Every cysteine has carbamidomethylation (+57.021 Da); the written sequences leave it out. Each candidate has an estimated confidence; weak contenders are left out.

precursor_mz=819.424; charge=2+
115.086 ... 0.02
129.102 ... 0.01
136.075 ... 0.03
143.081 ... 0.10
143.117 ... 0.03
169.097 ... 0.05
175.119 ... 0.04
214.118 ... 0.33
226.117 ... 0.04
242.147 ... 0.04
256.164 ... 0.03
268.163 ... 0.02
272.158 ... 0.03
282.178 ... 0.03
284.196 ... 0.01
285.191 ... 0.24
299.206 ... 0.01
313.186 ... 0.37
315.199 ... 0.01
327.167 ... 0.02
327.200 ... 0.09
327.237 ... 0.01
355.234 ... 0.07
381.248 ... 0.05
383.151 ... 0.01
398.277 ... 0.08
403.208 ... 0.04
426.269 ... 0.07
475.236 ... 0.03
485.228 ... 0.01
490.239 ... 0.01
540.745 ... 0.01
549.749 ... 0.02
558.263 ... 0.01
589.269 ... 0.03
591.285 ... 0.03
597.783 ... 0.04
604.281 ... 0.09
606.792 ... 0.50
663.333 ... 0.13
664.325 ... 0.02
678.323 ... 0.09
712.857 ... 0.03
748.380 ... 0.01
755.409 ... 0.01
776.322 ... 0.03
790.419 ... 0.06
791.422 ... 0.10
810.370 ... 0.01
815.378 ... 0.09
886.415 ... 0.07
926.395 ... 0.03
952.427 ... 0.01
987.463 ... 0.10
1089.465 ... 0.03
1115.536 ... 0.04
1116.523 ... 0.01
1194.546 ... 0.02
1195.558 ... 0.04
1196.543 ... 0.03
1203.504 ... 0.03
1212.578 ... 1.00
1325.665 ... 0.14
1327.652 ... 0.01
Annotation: {"y11": 1212.578, "y11^2": 606.792, "b4": 313.186, "b3": 214.118, "a4": 285.191, "y12": 1325.665, "y12^2": 663.333, "b2": 143.081, "y9": 987.463, "y7": 815.378, "y6": 678.323, "a5": 398.277, "b5": 426.269, "y8": 886.415, "internal AAVL": 355.234, "internal AVLP": 381.248, "y1": 175.119, "y11-NH3": 1195.558, "y10": 1115.536, "y3": 403.208, "y11-H2O^2": 597.783, "internal PQ": 226.117, "internal AAV": 242.147, "y13^2": 712.857, "y5": 591.285, "y11-H2O": 1194.546, "a2": 115.086, "internal PQT": 327.167, "y10-NH3^2": 549.749, "y4": 490.239, "internal AVL": 284.196, "y10^2": 558.263, "y14^2": 748.380, "y9-H2O^2": 485.228}
Proposed peptides:
- AAAVLPQTAHSTSPMR [99%]
Modified residues: none | Share of listed intensity explained: 81% | Protein: Receptor-type tyrosine-protein phosphatase-like N (PTPRN, Q16849) | Position in protein: 560-575 | Neutral mass: 1636.833 Da

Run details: This one is from Homo sapiens. Fragmentation = HCD.